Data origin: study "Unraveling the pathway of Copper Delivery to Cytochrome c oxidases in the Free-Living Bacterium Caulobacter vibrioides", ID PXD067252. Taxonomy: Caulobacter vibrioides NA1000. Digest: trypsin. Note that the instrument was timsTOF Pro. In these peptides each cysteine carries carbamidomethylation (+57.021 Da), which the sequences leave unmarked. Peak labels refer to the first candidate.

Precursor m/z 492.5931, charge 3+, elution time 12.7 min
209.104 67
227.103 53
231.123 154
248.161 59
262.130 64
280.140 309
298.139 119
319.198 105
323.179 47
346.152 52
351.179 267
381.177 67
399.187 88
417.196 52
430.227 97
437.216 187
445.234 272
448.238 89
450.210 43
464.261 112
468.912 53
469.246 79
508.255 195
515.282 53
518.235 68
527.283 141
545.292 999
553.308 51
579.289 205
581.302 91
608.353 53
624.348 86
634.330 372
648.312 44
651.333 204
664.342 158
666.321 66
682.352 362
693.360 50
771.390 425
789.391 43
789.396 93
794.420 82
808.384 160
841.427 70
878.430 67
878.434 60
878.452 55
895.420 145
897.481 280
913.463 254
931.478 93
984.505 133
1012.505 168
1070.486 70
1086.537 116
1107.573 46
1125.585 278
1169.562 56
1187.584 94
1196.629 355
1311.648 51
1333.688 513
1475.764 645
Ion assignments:
* 209.104 = int(AH)
* 227.103 = int(PE)
* 248.161 = y2
* 262.130 = b3-H2O
* 280.140 = b3
* 298.139 = int(PEA)
* 319.198 = y3
* 351.179 = b4
* 399.187 = int(PEAT)
* 430.227 = y4-H2O
* 437.216 = int(HALD)
* 445.234 = y12+++
* 448.238 = y4
* 464.261 = b5
* 468.912 = y13+++
* 469.246 = y13+++ M+1
* 527.283 = y5-H2O
* 545.292 = y5
* 579.289 = b6
* 648.312 = b7-H2O
* 664.342 = y6-H2O
* 666.321 = b7
* 682.352 = y6
* 794.420 = b8
* 897.481 = y8
* 913.463 = b9-H2O
* 931.478 = b9
* 1012.505 = y9
* 1107.573 = y10-H2O
* 1125.585 = y10
* 1196.629 = y11
* 1311.648 = b13-H2O
* 1333.688 = y12
* 1475.764 = precursor
Matches:
1) AAHALDSKHPEATK	high
PTMs: none
Molecular formula: C63H102N20O21
Calculated monoisotopic mass: 1474.7528 Da
Error: +3.1 ppm
Cleavages seen: 12 of 13
Protein: Acyl-CoA dehydrogenase, short-chain specific (CCNA_01412, A0A0H3C6G8)
Taxon: Caulobacter vibrioides
Residues the ladder does not order: T13-K14